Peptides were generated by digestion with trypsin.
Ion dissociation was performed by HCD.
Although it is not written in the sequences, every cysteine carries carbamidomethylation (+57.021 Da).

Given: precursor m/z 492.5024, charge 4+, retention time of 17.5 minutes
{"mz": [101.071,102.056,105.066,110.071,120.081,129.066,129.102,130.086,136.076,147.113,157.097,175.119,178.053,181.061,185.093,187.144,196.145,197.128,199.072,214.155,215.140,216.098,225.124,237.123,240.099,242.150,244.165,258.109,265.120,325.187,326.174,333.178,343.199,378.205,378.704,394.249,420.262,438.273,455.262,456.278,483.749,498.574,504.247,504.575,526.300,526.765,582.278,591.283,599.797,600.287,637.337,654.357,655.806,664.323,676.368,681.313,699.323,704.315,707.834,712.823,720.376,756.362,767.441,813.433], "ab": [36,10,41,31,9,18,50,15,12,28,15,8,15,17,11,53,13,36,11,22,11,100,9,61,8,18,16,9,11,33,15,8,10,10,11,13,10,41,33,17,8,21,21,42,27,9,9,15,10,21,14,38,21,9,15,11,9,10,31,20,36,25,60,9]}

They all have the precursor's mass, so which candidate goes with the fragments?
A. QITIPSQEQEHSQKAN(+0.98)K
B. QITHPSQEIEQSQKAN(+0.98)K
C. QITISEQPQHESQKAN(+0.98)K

A: QITIPSQEQEHSQKAN(+0.98)K. For the b and y ions, the match counts are 12 for A, 6 for B and 8 for C.

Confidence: 0.90
Alternative assignments: QITIPSQEQEHSQ(+0.98)KANK [0.05]
Marked peaks under the best match:
101.071 → a1
102.056 → imm E
110.071 → imm H
129.102 → y1-H2O
130.086 → y1-NH3
147.113 → y1
214.155 → a2
225.124 → b2-NH3
242.150 → b2
325.187 → b3-H2O
326.174 → b3-NH3
333.178 → y3
343.199 → b3
438.273 → b4-H2O
456.278 → b4
504.575 → y13³⁺
526.765 → y9-H2O²⁺
591.283 → y10-H2O²⁺
600.287 → y10²⁺
655.806 → y11-NH3²⁺
664.323 → y11²⁺
676.368 → y6
681.313 → b12-NH3²⁺
699.323 → y12-NH3²⁺
707.834 → y12²⁺
756.362 → y13²⁺
813.433 → y7